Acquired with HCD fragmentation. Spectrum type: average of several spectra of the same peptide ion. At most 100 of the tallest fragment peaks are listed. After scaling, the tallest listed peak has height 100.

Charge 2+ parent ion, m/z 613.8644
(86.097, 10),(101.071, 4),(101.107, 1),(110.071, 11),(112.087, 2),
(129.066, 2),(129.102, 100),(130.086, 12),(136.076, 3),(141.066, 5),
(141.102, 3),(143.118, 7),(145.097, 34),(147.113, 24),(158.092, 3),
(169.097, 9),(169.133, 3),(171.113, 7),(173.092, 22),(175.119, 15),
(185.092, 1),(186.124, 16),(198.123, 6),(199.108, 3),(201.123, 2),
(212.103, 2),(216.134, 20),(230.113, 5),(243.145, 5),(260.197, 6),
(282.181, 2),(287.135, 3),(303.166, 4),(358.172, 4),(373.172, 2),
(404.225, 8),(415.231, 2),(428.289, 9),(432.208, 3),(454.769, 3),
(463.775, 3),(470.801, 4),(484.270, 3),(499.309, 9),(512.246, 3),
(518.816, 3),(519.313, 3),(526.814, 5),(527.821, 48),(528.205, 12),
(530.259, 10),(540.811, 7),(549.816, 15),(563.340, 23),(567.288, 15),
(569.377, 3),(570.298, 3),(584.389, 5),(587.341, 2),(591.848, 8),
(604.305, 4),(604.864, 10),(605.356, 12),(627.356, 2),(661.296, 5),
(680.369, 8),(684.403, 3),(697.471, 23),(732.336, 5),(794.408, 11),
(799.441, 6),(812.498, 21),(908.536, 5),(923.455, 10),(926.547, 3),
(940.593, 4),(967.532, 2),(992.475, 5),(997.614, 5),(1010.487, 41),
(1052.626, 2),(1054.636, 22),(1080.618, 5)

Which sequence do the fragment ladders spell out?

With m/z 613.8644 and charge 2+, the precursor has a neutral mass of 1225.714 Da.

y ladder, starting at 19.018 for water plus a proton, read from the C-terminus:
y1 147.113: +128.095 = K
y2 260.197: +113.084 = L/I
y4 428.289: +168.092 = a gap that could be A + P
y5 584.389: +156.100 = R
y6 697.471: +113.082 = L/I
y7 812.498: +115.027 = D
y8 940.593: +128.095 = K
y9 997.614: +57.021 = G
y10 1054.636: +57.022 = G
How far from the last y ion to MH+? 172.09 = a gap that could be A + T

Starting from a proton (1.007), the b series reads from the N-terminus:
b2 173.092: +172.085 = a gap that could be A + T
b3 230.113: +57.021 = G
b4 287.135: +57.022 = G
b5 415.231: +128.096 = K
b6 530.259: +115.028 = D
b8 799.441: +269.182 = a gap that could be L/I + R
b10 967.532: +168.091 = a gap that could be A + P
b11 1080.618: +113.086 = L/I
The whole peptide (MH+ - H2O) lies 128.09 above the last b ion, matching K

These singly charged ions give only part of the sequence: {172.085}GGKDLR{168.091}LK. Mass does not tell L from I, so L stands for either.

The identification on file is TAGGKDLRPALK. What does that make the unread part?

172.085 Da is TA, whose residues add up to 172.085.
168.091 Da is PA, whose residues add up to 168.090.
Total: 1225.714 Da calculated, 1225.714 Da from the precursor.

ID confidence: 99%
Labelled peaks: 147.11: y1 | 260.20: y2 | 428.29: y4 | 584.39: y5 | 697.47: y6 | 812.50: y7 | 940.59: y8 | 470.80: y8²⁺ | 997.61: y9 | 499.31: y9²⁺ | 1054.64: y10 | 527.82: y10²⁺ | 563.34: y11²⁺ | 173.09: b2 | 230.11: b3 | 287.14: b4 | 415.23: b5 | 530.26: b6 | 799.44: b8 | 967.53: b10 | 484.27: b10²⁺ | 1080.62: b11 | 540.81: b11²⁺ | 129.10: y1-H2O | 130.09: y1-NH3 | 518.82: y10-H2O²⁺ | 519.31: y10-NH3²⁺ | 212.10: b3-H2O | 512.25: b6-H2O | 145.10: a2 | 1052.63: a11 | 604.86: parent-H2O²⁺ | 605.36: parent-NH3²⁺ | 101.07: int(AG-CO) | 129.07: int(AG) | 141.10: int(PA-CO) | 169.10: int(PA) | 186.12: int(GK) | 243.15: int(GGK) | 282.18: int(PAL) | 358.17: int(GGKD) | 86.10: immonium L/I | 101.11: immonium K | 112.09: immonium R-NH3